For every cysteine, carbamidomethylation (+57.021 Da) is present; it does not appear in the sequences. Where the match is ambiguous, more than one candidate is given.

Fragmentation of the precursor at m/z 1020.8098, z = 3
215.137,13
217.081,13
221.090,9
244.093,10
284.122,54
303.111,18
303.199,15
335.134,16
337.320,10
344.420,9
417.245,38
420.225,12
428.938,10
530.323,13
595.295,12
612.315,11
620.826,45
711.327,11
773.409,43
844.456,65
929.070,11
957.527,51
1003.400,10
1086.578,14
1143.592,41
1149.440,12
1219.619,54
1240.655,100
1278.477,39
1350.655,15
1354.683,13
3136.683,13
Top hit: YGNLFDM[Oxidation]YEEITDVNPGELANEINGVK
Conf.: almost certain
PTMs: oxidation on M7 | Theoretical neutral mass: 3059.4070 Da | Error: +0.2 ppm | Share of listed intensity explained: 80% | Backbone bonds with an ion: 15 of 26 | Residues whose order the peaks leave open: Y1-G2, L4-F5, D6-E9, I11-V14, N21-E22, G25-K27
Explained peaks: int. IT = 215.137, int. TD = 217.081, b2 = 221.090, int. NE = 244.093, int. PGE = 284.122, y3 = 303.199, b3 = 335.134, y4 = 417.245, y5 = 530.323, b5 = 595.295, y12-NH3^2 = 612.315, y12^2 = 620.826, y7 = 773.409, y8 = 844.456, y9 = 957.527, b8-NH3 = 1003.400, y10 = 1086.578, y11 = 1143.592, b9 = 1149.440, y12 = 1240.655, b10 = 1278.477, y13 = 1354.683

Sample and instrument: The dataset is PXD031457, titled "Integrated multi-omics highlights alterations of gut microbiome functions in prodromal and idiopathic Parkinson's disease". Sample conditions: organism: human gut metagenome; material: feces. The proteins had been digested by trypsin. Spectra were acquired on Q Exactive HF.